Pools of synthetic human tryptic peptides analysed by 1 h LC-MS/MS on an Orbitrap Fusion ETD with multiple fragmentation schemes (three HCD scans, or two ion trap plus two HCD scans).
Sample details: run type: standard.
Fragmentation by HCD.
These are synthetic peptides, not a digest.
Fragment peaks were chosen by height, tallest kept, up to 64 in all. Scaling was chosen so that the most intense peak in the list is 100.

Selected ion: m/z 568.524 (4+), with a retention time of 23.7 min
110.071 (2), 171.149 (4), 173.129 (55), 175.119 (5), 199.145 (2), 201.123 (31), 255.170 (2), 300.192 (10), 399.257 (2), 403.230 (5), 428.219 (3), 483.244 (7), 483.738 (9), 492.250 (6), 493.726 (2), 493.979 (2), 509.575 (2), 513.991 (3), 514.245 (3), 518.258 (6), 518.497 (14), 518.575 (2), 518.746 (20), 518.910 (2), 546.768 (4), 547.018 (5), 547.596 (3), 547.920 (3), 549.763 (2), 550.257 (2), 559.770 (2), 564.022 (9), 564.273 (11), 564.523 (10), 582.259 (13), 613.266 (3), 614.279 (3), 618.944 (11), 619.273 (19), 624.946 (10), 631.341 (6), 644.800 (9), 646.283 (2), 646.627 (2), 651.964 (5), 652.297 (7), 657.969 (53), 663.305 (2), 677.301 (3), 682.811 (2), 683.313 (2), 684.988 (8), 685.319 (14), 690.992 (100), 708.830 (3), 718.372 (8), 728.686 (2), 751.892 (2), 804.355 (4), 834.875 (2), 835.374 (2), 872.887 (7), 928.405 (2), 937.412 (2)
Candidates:
#1 SLVVQHNEHEDQHSLDLDR: 0.99
Modifications: none | Formula: C94H147N31O35 | Calculated mass: 2270.0676 Da | Share of listed intensity explained: 82% | Cleavages seen: 16 of 18 | Measured neutral mass: 2270.067 Da | Residues whose order the peaks leave open: N7-E8, L17-D18
Ions assigned:
| m/z | ion |
|---|---|
| 110.07 | immonium H |
| 171.15 | int(VV-28) |
| 173.13 | a2 |
| 175.12 | y1 |
| 199.15 | int(VV) |
| 201.12 | b2 |
| 300.19 | b3 |
| 399.26 | b4 |
| 403.23 | y3 |
| 428.22 | y7^2+ |
| 483.24 | y8-18^2+ |
| 483.74 | y8-17^2+ |
| 492.25 | y8^2+ |
| 493.73 | y16^4+ |
| 493.98 | y16^4+ M+1 |
| 518.26 | y4 |
| 518.50 | y17^4+ |
| 518.58 | b13^3+ |
| 518.75 | y17^4+ M+1 |
| 518.91 | b13^3+ M+1 |
| 546.77 | y18^4+ |
| 547.02 | y18^4+ M+1 |
| 549.76 | y9^2+ |
| 564.02 | parent-18^4+ |
| 564.27 | parent-17^4+ |
| 564.52 | parent-17^4+ M+1 |
| 582.26 | y14^3+ |
| 614.28 | y10^2+ |
| 624.95 | y15^3+ |
| 631.34 | y5 |
| 644.80 | b11^2+ |
| 657.97 | y16^3+ |
| 682.81 | y11^2+ |
| 683.31 | y11^2+ M+1 |
| 690.99 | y17^3+ |
| 708.83 | b12^2+ |
| 718.37 | y6 |
| 728.69 | y18^3+ |
| 804.36 | y13^2+ |
| 872.89 | y14^2+ |
| 928.41 | y15-17^2+ |